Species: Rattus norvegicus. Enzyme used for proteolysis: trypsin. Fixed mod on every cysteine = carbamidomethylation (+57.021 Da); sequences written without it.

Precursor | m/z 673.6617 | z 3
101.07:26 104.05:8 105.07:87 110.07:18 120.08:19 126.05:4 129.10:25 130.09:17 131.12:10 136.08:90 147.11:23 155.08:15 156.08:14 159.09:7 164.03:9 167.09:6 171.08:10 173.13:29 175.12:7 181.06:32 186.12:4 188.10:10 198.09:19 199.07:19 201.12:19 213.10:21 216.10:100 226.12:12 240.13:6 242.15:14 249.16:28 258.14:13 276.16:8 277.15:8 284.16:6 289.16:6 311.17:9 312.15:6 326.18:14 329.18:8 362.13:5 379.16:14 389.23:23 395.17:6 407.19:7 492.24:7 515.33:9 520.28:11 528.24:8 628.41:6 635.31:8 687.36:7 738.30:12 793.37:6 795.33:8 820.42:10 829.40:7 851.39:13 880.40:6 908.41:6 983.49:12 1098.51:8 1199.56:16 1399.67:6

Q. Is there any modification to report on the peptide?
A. None to report.

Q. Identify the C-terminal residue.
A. K (lysine).

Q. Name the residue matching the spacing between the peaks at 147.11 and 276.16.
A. A difference of 129.05 is observed; it matches glutamate (E), residue mass 129.04.

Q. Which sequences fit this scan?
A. SQYLQSLTDYGKDLMEK [confident, 99%]

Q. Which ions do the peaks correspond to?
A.
101.07: Imm-Q
104.05: Imm-M
129.10: y1-18
130.09: y1-17
136.08: Imm-Y
147.11: y1
173.13: int(SL-28)
186.12: int(GK)
188.10: a2
198.09: b2-18
199.07: b2-17
201.12: int(SL)
216.10: b2
242.15: int(LQ)
249.16: int(YL-28)
258.14: y2-18
276.16: y2
277.15: int(YL)
311.17: int(LQS-18)
329.18: int(LQS)
362.13: b3-17
379.16: b3
407.19: y3
492.24: b4
520.28: y4
635.31: y5
820.42: b7
983.49: y8
1098.51: y9
1199.56: b10
1399.67: y12

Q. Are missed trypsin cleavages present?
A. Missed sites: 1, after K12.

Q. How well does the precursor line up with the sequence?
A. The m/z should be 673.6628 in theory, so the error is -1.7 ppm.

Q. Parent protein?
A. Apolipoprotein A-II (Apoa2, P04638), residues 35 to 51.

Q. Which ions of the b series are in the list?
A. b2, b3, b4, b7 and b10.